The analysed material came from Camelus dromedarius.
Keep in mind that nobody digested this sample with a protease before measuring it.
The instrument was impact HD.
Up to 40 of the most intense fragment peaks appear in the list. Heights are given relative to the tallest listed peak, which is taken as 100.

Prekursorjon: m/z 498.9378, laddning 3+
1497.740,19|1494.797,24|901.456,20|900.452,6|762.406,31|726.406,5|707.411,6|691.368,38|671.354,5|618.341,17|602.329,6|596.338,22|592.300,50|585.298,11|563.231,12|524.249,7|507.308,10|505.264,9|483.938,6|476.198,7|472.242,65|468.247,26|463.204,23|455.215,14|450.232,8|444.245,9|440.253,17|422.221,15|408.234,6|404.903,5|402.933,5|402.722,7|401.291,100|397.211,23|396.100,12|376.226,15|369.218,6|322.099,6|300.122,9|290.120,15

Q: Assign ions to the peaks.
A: 376.226 (y4), 505.264 (y5), 592.300 (y6), 691.368 (y7), 762.406 (y8), 450.232 (y9++), 397.211 (b4), 468.247 (b5), 596.338 (b6), 402.722 (b8++), 369.218 (a4), 440.253 (a5), 1494.797 (parent)

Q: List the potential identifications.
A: PGELAKHAVSEGTKA [99%]